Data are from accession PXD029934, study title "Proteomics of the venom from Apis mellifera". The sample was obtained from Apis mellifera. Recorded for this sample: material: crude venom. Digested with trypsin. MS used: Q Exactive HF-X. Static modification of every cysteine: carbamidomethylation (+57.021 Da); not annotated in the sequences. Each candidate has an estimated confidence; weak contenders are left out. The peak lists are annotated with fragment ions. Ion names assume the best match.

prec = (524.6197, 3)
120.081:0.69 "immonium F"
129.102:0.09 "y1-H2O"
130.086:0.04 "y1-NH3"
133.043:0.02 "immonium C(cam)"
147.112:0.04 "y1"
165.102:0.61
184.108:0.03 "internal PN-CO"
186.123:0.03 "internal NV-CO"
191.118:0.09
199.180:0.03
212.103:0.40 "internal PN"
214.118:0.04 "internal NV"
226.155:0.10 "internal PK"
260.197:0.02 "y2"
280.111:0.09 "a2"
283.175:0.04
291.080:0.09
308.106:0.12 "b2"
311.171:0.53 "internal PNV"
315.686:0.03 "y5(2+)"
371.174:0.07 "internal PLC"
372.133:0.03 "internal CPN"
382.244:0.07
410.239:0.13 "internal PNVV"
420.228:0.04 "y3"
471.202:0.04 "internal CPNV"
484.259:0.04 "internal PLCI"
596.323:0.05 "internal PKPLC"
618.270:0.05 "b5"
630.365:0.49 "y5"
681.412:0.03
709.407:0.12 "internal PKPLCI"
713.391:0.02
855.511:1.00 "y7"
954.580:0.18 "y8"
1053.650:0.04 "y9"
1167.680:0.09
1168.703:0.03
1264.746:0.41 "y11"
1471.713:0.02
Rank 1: FCPNVVPKPLCIK
Confidence: firm
Mods: only the fixed ones
Chemical formula: C72H118N18O17S2
Monoisotopic mass: 1570.8364 Da
Precursor error: +0.6 ppm
Explained intensity: 81%
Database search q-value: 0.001
Protein: Allergen Api m 6.03 / Api m 6.04 (P83563)
Residues the ladder does not order: F1-C2, P3-N4, P7-K8, P9-L10